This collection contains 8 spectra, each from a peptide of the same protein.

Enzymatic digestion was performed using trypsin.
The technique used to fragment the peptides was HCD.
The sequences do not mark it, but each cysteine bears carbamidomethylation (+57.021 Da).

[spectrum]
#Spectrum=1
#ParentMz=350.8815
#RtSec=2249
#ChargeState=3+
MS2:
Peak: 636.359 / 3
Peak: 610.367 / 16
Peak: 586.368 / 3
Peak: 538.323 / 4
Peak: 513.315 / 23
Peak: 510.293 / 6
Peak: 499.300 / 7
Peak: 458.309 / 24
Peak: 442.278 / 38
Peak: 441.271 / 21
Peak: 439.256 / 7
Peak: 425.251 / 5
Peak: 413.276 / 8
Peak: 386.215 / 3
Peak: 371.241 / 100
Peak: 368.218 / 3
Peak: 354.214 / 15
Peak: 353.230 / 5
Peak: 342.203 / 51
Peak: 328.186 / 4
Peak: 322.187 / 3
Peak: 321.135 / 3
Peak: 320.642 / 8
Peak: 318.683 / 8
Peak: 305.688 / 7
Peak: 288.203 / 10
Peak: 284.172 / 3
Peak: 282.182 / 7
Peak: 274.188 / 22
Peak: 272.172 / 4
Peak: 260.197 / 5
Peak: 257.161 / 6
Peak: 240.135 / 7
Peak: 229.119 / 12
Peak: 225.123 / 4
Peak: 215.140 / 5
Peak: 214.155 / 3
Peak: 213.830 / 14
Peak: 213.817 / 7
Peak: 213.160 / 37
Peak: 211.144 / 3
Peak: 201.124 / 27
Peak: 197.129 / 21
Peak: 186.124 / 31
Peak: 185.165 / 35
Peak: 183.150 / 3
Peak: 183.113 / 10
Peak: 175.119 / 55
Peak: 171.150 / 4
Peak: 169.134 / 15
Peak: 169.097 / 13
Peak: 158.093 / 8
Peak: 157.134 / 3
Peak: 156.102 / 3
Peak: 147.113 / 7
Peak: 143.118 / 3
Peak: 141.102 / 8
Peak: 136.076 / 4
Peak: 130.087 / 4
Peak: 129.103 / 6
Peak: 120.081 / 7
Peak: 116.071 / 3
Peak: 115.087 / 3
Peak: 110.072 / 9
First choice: LVEVPAAPVR
Certainty: firm
Fragment ions: PA-CO internal at 141.102, y1-NH3 at 158.093, PA internal at 169.097, VP-CO internal at 169.134, y1 at 175.119, a2 at 185.165, y3²⁺ at 186.124, VP internal at 197.129, VE-CO internal at 201.124, b2 at 213.160, VE internal at 229.119, PAA internal at 240.135, y5²⁺ at 257.161, y2 at 274.188, y6²⁺ at 305.688, VEV internal at 328.186, b3 at 342.203, y3-H2O at 353.230, y3-NH3 at 354.214, y3 at 371.241, a4 at 413.276, y4-NH3 at 425.251, b4 at 441.271, y4 at 442.278, y5 at 513.315, b5 at 538.323, y6 at 610.367

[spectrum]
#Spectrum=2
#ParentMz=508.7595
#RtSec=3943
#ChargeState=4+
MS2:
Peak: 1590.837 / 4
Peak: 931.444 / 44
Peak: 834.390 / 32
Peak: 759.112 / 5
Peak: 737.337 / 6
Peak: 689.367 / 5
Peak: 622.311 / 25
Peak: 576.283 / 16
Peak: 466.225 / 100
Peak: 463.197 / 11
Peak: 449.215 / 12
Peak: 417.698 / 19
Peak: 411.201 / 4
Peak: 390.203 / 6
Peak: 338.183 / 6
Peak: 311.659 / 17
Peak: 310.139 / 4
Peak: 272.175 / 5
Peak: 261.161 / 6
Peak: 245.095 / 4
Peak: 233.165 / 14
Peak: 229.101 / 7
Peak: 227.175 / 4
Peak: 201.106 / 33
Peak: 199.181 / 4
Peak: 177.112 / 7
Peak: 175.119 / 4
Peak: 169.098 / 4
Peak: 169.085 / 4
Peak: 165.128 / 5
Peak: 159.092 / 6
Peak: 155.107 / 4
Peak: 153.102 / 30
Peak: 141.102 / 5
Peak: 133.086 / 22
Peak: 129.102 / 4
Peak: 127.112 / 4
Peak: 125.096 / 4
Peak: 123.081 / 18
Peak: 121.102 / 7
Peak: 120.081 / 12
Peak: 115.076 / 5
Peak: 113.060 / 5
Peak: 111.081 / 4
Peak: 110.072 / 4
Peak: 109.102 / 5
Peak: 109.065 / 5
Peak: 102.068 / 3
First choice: LFEWLIAPMPPDHFYR
Certainty: firm
Fragment ions: imm H at 110.072, imm F at 120.081, AP-CO internal at 141.102, imm W at 159.092, AP internal at 169.098, y1 at 175.119, LI-CO internal at 199.181, PM-CO internal at 201.106, LI internal at 227.175, PM internal at 229.101, a2 at 233.165, b2 at 261.161, PPD internal at 310.139, y4²⁺ at 311.659, y2 at 338.183, b3 at 390.203, y6²⁺ at 417.698, FEW internal at 463.197, y7²⁺ at 466.225, b4 at 576.283, y4 at 622.311, b5 at 689.367, y5 at 737.337, y6 at 834.390, y7 at 931.444

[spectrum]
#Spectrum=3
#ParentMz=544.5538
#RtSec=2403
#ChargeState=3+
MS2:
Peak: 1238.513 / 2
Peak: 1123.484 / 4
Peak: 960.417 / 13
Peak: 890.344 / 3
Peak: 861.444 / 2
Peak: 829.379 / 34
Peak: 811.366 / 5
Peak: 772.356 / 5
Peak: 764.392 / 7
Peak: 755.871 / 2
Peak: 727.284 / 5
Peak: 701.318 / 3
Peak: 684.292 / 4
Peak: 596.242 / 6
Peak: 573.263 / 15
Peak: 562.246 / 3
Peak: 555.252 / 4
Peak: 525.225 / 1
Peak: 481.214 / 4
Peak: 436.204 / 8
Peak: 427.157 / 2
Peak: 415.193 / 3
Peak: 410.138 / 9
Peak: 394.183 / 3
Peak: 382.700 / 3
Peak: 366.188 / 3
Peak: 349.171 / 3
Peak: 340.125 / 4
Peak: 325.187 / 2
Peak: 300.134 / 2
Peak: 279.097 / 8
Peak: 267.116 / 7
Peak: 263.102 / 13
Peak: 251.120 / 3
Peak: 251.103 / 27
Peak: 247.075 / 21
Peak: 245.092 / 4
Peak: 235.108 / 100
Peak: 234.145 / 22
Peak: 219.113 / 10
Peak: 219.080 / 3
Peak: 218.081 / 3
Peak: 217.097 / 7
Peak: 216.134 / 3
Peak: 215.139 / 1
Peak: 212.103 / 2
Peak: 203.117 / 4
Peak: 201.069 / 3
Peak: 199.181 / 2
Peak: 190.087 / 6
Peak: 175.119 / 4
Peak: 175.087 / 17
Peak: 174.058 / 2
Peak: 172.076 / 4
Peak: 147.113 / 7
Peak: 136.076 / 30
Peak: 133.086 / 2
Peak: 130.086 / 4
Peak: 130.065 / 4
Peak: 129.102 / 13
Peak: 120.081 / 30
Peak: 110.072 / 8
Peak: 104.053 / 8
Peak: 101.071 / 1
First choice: DFMDYMGAQHSDSK
Certainty: firm
Fragment ions: imm Q at 101.071, imm M at 104.053, imm H at 110.072, imm F at 120.081, y1-H2O at 129.102, y1-NH3 at 130.086, imm Y at 136.076, y1 at 147.113, y3²⁺ at 175.087, y2-H2O at 216.134, MD-CO internal at 219.080, y2 at 234.145, a2 at 235.108, b2-H2O at 245.092, MD internal at 247.075, DY-CO internal at 251.103, b2 at 263.102, DY internal at 279.097, HSD internal at 340.125, y3 at 349.171, GAQH internal at 394.183, MDY internal at 410.138, y8²⁺ at 415.193, HSDS internal at 427.157, y4 at 436.204, y5-H2O at 555.252, y10²⁺ at 562.246, y5 at 573.263, y6-NH3 at 684.292, y6 at 701.318, y7 at 772.356, y8-H2O at 811.366, y8 at 829.379, y9 at 960.417, y10 at 1123.484, y11 at 1238.513

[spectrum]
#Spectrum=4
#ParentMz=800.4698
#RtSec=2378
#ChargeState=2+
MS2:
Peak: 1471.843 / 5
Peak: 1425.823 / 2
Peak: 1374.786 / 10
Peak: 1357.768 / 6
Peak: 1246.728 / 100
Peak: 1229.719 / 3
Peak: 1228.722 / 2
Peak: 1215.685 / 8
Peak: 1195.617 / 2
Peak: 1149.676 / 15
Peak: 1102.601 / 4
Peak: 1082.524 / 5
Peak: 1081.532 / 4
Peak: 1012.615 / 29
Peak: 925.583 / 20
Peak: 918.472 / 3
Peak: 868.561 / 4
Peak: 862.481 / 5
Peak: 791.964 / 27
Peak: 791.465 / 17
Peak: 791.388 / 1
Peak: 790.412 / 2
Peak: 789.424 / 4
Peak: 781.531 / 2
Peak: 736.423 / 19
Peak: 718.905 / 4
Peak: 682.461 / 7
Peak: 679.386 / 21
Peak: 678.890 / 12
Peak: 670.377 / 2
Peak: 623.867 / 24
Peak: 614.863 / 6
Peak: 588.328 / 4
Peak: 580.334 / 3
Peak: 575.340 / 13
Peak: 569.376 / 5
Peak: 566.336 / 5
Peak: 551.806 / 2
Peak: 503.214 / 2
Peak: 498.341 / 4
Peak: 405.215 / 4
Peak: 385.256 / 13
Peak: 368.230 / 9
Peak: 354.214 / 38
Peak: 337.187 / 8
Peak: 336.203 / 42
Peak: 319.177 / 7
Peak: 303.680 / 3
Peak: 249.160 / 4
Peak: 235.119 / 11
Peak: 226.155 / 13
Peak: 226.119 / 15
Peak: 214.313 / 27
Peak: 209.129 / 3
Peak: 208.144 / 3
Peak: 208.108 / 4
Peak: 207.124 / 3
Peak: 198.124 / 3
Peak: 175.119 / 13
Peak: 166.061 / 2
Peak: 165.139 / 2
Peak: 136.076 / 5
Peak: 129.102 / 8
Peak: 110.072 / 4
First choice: KPQPHSGSVLALPLR
Certainty: firm
Fragment ions: imm H at 110.072, y1 at 175.119, PQ-CO internal at 198.124, PH-CO internal at 207.124, b2-H2O at 208.144, b2-NH3 at 209.129, PQ internal at 226.119, b2 at 226.155, PH internal at 235.119, b3-H2O at 336.203, b3-NH3 at 337.187, b3 at 354.214, y3-NH3 at 368.230, y3 at 385.256, y4 at 498.341, b11²⁺ at 551.806, y11-H2O²⁺ at 566.336, y5 at 569.376, y11²⁺ at 575.340, b5 at 588.328, y12-H2O²⁺ at 614.863, y12²⁺ at 623.867, y13-H2O²⁺ at 678.890, y13-NH3²⁺ at 679.386, y6 at 682.461, y14²⁺ at 736.423, y7 at 781.531, parent-H2O²⁺ at 791.465, parent-NH3²⁺ at 791.964, y8 at 868.561, b9 at 918.472, y9 at 925.583, y10 at 1012.615, b11 at 1102.601, y11 at 1149.676, b12 at 1215.685, y12-H2O at 1228.722, y12 at 1246.728, y13-NH3 at 1357.768, y13 at 1374.786, b14 at 1425.823, y14 at 1471.843

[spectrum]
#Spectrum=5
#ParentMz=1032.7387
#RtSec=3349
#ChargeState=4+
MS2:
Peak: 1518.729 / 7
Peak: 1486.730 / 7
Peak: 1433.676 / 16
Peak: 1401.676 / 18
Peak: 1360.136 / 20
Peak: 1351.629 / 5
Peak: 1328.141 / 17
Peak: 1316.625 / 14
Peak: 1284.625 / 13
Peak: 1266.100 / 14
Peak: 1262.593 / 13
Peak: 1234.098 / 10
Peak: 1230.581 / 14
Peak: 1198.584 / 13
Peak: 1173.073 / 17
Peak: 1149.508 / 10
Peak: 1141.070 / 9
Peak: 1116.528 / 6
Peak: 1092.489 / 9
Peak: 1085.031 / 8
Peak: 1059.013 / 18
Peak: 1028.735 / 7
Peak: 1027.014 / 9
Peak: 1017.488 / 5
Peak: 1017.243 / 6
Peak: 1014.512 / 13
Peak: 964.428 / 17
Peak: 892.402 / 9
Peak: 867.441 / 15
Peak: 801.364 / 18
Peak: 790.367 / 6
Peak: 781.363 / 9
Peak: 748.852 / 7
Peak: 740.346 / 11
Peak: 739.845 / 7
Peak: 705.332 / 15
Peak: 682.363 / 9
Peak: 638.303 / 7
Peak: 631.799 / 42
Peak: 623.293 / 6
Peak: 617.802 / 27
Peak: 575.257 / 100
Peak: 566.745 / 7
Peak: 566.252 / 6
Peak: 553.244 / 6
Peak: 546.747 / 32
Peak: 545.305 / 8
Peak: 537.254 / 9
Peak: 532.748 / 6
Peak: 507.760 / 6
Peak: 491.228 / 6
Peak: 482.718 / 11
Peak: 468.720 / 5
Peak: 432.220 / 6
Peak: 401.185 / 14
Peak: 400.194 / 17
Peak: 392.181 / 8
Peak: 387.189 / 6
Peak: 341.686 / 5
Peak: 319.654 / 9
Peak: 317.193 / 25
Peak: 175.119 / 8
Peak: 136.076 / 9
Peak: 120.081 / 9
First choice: RQDHTYYQGLFSTADLDSM(+15.99)LRNEEVQFGQHLDAAR
Certainty: firm
Fragment ions: imm F at 120.081, imm Y at 136.076, y1 at 175.119, y3 at 317.193, b5²⁺ at 319.654, y6²⁺ at 341.686, b6-H2O²⁺ at 392.181, b3 at 400.194, b6²⁺ at 401.185, y4 at 432.220, b7²⁺ at 482.718, y9²⁺ at 507.760, b4 at 537.254, y5 at 545.305, b8²⁺ at 546.747, b9-H2O²⁺ at 566.252, b9-NH3²⁺ at 566.745, b9²⁺ at 575.257, b10-NH3²⁺ at 623.293, b10²⁺ at 631.799, b5 at 638.303, y6 at 682.363, b11²⁺ at 705.332, b12-H2O²⁺ at 739.845, b12-H2O²⁺ 13C at 740.346, b12²⁺ at 748.852, b13-H2O²⁺ at 790.367, b6 at 801.364, y8 at 867.441, b15²⁺ at 892.402, b7 at 964.428, y9 at 1014.512, y18-CH4SO²⁺ at 1027.014, y18²⁺ at 1059.013, b8 at 1092.489, y19²⁺ at 1116.528, y20-CH4SO²⁺ at 1141.070, b9 at 1149.508, y20²⁺ at 1173.073, y21-CH4SO²⁺ at 1198.584, y21²⁺ at 1230.581, y22-CH4SO²⁺ at 1234.098, b10 at 1262.593, y22²⁺ at 1266.100, y23-CH4SO²⁺ at 1284.625, y23²⁺ at 1316.625, y24-CH4SO²⁺ at 1328.141, y24-NH3²⁺ at 1351.629, y24²⁺ at 1360.136, y25-CH4SO²⁺ at 1401.676, y25²⁺ at 1433.676, y27-CH4SO²⁺ at 1486.730, y27²⁺ at 1518.729

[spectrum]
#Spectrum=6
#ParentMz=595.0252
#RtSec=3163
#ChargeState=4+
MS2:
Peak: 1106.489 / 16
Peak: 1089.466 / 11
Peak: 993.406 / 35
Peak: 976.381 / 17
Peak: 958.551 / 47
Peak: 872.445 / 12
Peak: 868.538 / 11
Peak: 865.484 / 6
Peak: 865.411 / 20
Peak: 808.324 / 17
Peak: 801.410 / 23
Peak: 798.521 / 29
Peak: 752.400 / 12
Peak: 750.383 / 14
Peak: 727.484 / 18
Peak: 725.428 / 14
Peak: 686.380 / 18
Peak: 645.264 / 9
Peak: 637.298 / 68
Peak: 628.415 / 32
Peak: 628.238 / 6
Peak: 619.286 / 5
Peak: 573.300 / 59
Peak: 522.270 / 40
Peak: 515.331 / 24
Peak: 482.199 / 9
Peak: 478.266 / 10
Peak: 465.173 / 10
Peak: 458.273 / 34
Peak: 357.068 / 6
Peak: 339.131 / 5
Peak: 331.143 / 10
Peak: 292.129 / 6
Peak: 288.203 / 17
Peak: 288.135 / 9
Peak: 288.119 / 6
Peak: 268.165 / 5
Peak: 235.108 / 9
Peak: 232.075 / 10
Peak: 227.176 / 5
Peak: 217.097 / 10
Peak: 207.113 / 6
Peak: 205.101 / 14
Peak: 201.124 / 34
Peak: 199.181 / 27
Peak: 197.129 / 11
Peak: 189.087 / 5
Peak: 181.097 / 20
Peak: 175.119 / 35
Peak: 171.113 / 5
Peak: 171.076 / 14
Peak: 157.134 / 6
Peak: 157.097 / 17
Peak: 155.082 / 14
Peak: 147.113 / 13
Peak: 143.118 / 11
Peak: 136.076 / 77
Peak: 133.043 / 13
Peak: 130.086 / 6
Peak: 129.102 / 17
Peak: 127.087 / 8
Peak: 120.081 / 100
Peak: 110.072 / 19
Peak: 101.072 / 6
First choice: QDHTYYQGLFSTADLDSM(+15.99)LR
Certainty: firm
Fragment ions: a1 at 101.072, imm H at 110.072, imm F at 120.081, imm Y at 136.076, GL-CO internal at 143.118, ST-H2O internal at 171.076, GL internal at 171.113, y1 at 175.119, ST internal at 189.087, FS-CO internal at 207.113, FS-H2O internal at 217.097, FS internal at 235.108, TAD internal at 288.119, y2 at 288.203, YQ internal at 292.129, y4-CH4SO at 458.273, b4-NH3 at 465.173, b4 at 482.199, y4 at 522.270, y5-CH4SO at 573.300, y5-H2O at 619.286, b5-NH3 at 628.238, y5 at 637.298, b5 at 645.264, y6-CH4SO at 686.380, y6 at 750.383, y7-CH4SO at 801.410, b6 at 808.324, y7 at 865.411, y8-CH4SO at 872.445, b8-NH3 at 976.381, b8 at 993.406, b9-NH3 at 1089.466, b9 at 1106.489

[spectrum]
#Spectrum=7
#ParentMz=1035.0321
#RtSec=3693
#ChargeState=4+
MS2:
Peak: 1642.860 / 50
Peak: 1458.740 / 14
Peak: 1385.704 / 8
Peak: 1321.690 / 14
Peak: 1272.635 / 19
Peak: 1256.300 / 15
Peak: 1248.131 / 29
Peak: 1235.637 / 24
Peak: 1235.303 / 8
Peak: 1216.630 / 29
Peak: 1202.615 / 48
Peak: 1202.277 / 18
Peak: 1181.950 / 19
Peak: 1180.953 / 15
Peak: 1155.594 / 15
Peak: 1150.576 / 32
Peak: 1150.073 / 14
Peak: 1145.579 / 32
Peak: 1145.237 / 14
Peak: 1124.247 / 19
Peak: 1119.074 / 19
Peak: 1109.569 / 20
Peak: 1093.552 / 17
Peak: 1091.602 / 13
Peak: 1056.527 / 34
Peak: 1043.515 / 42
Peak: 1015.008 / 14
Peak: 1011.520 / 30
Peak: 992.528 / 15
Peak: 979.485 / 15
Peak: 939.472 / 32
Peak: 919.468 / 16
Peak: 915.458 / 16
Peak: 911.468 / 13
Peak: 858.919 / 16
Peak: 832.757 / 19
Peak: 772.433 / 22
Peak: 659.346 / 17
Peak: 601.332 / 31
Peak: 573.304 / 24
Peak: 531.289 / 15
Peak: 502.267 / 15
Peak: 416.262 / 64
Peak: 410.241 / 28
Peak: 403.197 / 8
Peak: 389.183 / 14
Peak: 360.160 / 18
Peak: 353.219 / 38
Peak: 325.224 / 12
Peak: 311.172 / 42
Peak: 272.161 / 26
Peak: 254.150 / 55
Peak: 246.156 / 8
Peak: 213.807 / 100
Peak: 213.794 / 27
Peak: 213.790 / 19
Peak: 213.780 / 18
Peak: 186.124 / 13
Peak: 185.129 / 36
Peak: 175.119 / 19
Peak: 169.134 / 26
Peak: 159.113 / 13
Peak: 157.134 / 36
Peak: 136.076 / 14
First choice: ALSVYGLPIRWEAGEPVNVGAQLTTETEVHM(+15.99)LQDGIAR
Certainty: firm
Fragment ions: imm Y at 136.076, a2 at 157.134, y1 at 175.119, b2 at 185.129, y2 at 246.156, b3-H2O at 254.150, b3 at 272.161, PVN internal at 311.172, b4-H2O at 353.219, M(+15.99)LQ internal at 389.183, PVNV internal at 410.241, y4 at 416.262, y5 at 531.289, b6-H2O at 573.304, y6 at 659.346, y7 at 772.433, y15²⁺ at 858.919, y16²⁺ at 915.458, y8 at 919.468, y17²⁺ at 979.485, y9-CH4SO at 992.528, y19-CH4SO²⁺ at 1011.520, y18²⁺ at 1015.008, y19²⁺ at 1043.515, y9 at 1056.527, y10-CH4SO at 1091.602, y31³⁺ at 1145.237, y31³⁺ 13C at 1145.579, y21²⁺ at 1150.073, y21²⁺ 13C at 1150.576, y10 at 1155.594, y23²⁺ at 1248.131, y34³⁺ at 1256.300, y12-CH4SO at 1321.690, b15 at 1642.860

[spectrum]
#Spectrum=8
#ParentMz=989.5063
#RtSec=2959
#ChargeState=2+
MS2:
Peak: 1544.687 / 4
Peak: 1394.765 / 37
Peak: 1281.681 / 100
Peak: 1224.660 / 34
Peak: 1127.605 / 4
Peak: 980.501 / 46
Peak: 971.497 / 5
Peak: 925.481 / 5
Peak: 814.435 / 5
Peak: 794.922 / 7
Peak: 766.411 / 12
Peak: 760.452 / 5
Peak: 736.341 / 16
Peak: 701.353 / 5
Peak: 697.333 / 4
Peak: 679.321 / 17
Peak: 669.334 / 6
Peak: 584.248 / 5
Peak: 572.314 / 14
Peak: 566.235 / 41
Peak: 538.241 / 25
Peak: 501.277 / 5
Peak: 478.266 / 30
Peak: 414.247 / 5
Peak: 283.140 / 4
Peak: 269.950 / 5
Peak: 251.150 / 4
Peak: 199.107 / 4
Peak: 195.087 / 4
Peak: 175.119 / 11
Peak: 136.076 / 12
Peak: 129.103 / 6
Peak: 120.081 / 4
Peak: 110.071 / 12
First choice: EPYGHLGPAELLEASPAAR
Certainty: firm
Fragment ions: imm H at 110.071, imm Y at 136.076, y1 at 175.119, GH internal at 195.087, a2 at 199.107, HL internal at 251.150, y4 at 414.247, y5 at 501.277, b5-H2O at 566.235, y6 at 572.314, b5 at 584.248, a6 at 669.334, b6-H2O at 679.321, b6 at 697.333, y7 at 701.353, b7-H2O at 736.341, y15²⁺ at 766.411, y16²⁺ at 794.922, y8 at 814.435, parent-H2O²⁺ at 980.501, y11 at 1127.605, y12 at 1224.660, y13 at 1281.681, y14 at 1394.765

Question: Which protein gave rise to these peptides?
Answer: Ribosomal oxygenase 1 (RIOX1, Q9H6W3, Homo sapiens).

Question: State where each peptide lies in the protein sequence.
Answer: KPQPHSGSVLALPLR (21-35), EPYGHLGPAELLEASPAAR (95-113), LVEVPAAPVR (132-141), LFEWLIAPMPPDHFYR (205-220), RQDHTYYQGLFSTADLDSMLRNEEVQFGQHLDAAR (232-266), QDHTYYQGLFSTADLDSMLR (233-252), DFMDYMGAQHSDSK (457-470), ALSVYGLPIRWEAGEPVNVGAQLTTETEVHMLQDGIAR (520-557).

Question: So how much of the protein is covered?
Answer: 23%, that is 147 of 641 residues.